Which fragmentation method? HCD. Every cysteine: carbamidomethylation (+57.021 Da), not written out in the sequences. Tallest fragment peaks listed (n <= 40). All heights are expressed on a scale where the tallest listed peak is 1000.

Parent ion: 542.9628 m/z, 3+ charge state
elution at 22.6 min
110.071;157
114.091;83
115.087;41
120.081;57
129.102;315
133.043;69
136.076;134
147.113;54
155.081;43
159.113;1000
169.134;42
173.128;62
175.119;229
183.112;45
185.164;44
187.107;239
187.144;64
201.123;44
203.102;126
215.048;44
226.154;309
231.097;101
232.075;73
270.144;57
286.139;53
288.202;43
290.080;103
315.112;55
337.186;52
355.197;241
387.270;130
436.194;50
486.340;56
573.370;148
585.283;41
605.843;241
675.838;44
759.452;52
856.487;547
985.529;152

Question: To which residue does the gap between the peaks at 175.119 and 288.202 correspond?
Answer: Between the peaks lies a gap of 113.083, matching leucine or isoleucine (L/I), for which the residue mass is 113.084.

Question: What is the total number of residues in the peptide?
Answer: The peptide has 15 residues.

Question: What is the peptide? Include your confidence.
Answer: SVTEPKEPGESVVIR
Probability correct: 0.99
Runners-up: none

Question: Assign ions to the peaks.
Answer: 159.113: a2; 856.487: y8; 226.154: int PK; 605.843: y11++; 355.197: int EPK; 187.107: b2; 175.119: y1; 985.529: y9; 573.370: y5; 387.270: y3; 203.102: int TE-CO; 231.097: int TE; 173.128: int VT-CO; 270.144: b3-H2O; 486.340: y4; 337.186: int EPK-H2O; 183.112: int VT-H2O; 201.123: int VT; 155.081: int PG; 288.202: y2